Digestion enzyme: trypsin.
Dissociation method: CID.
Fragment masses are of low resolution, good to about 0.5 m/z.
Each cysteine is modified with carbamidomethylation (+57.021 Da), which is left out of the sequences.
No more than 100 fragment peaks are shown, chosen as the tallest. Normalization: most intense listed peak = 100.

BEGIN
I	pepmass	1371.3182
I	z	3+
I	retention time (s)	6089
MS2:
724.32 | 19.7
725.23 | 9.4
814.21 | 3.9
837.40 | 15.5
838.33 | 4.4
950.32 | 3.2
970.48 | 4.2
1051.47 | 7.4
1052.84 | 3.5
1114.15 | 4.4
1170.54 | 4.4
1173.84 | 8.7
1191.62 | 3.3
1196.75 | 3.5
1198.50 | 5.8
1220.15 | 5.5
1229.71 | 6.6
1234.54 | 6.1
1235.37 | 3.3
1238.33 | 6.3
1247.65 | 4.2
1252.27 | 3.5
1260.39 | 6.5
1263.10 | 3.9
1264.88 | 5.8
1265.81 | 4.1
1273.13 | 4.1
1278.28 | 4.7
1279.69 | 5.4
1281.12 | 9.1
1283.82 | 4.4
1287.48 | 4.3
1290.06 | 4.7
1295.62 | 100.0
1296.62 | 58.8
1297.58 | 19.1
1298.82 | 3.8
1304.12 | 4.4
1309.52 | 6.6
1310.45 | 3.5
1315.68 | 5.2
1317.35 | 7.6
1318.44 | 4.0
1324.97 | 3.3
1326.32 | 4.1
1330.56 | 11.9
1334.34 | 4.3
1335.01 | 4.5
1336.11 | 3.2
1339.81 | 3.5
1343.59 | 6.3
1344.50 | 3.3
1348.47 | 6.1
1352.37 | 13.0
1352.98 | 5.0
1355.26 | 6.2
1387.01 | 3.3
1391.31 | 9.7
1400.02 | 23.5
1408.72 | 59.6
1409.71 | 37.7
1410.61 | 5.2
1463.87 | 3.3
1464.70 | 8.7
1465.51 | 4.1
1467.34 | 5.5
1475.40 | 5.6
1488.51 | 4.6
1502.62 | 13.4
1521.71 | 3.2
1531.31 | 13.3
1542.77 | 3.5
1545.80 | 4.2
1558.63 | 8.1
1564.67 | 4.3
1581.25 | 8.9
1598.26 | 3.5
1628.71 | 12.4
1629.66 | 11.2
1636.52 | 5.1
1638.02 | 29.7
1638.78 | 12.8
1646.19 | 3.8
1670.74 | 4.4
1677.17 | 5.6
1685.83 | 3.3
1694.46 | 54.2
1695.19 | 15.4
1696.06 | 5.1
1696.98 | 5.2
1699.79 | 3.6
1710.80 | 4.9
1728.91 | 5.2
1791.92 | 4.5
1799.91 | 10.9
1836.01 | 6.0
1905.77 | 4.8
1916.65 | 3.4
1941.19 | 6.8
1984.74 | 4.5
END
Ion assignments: y7 at 724.32, y8 +I at 837.40, y11 +FTI at 1198.50, y12 +P at 1295.62, y13 +L at 1408.72, b12 at 1475.40, b17^2 at 1052.84, b19^2 +LE at 1173.84, b22^2 +ENL at 1352.37, b26^2 at 1581.25, b27^2 +I at 1638.02, b28^2 +I at 1694.46, b30^2 +PN at 1799.91, b27-H2O^2 at 1628.71, b23-NH3^2 or b23-H2O^2 at 1400.02, y7 M+1 at 725.23, y8 M+1 at 838.33, y12 M+1 at 1296.62, y13 M+1 at 1409.71
Proposed sequence: KQGEEEEEEEEEEEEEILEENLLPFTIIPNPLAGR picked at isotope +1 (prob. 0.65)
Observed mass: 4110.933 Da (M+1 peak)